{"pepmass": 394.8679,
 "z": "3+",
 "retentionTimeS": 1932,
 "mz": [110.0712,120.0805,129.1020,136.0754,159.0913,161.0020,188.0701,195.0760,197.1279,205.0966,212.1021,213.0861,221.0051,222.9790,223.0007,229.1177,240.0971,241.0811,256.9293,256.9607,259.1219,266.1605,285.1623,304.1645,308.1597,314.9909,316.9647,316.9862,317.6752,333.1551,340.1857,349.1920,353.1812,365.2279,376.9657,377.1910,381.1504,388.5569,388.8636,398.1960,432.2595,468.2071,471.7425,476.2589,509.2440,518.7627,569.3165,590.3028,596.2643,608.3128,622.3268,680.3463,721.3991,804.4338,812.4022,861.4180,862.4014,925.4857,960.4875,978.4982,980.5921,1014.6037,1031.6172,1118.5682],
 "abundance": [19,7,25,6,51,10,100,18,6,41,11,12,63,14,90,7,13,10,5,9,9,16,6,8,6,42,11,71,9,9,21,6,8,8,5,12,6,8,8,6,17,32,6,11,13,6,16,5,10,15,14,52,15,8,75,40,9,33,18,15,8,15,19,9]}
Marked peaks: y1 (205.0966) | y2 (304.1645) | y3 (432.2595) | y4 (569.3165) | y4++ (285.1623) | y5++ (349.1920) | y6 (812.4022) | y7 (925.4857) | b8 (978.4982) | y5-NH3 (680.3463) | y6-NH3++ (398.1960) | y8-H2O++ (518.7627) | b2-H2O (240.0971) | b2-NH3 (241.0811) | b3-H2O (353.1812) | b4-H2O (468.2071) | b5-H2O (596.2643) | b7-H2O (861.4180) | b7-NH3 (862.4014) | b8-H2O (960.4875) | precursor-H2O+++ (388.8636) | HKV internal (365.2279) | DQH internal (381.1504) | DQHK internal (509.2440) | H immonium (110.0712) | W immonium (159.0913)
Call: QELDQHKVW - 99%
Formula: C53H79N15O16 | Theoretical neutral mass: 1181.5829 Da | Matched intensity: 42% | Bond coverage: 7 of 8 | Protein's organism: Homo sapiens | Order taken from the database: Q1-E2

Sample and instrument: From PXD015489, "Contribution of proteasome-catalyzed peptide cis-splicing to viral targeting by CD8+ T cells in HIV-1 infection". The biological material was derived from Homo sapiens. The sample: strain: C8166; material: T cell line cells; treatment: HIV-1 IIIB infection; extract: HLA class I-bound peptides (W6/32 immunoprecipitation). The samples were not digested with a protease. The experiment used Orbitrap Fusion Lumos as its mass spectrometer.